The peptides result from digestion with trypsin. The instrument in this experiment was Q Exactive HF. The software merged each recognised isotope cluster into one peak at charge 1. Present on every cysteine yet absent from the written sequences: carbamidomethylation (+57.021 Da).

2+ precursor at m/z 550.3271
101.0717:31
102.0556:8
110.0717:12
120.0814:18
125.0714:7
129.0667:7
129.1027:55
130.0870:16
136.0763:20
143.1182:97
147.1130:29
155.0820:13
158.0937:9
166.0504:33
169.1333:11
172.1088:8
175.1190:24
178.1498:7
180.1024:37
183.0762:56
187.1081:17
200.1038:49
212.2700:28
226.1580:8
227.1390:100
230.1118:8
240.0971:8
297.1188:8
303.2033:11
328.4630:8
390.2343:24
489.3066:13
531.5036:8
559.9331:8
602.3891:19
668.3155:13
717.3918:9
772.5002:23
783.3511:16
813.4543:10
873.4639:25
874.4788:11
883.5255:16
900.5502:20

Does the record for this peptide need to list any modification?
No, there is none to report.

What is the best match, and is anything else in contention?
AQQGLLVSGVK
Assignment confidence: secure

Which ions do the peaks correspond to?
183.0762 b2-NH3
129.1027 y1-H2O
200.1038 b2
101.0717 immonium Q
147.1130 y1
390.2343 y4
772.5002 y8
900.5502 y9
602.3891 y6
130.0870 y1-NH3
883.5255 y9-NH3
489.3066 y5
303.2033 y3
172.1088 a2

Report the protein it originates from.
DNA 3'-5' helicase (cB, Q0K935), residues 923 to 933.

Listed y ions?
y1, y3, y4, y5, y6, y8 and y9.

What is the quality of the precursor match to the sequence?
Using the theoretical m/z of 550.3271, one obtains an error of -0.1 ppm.

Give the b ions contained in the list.
b2.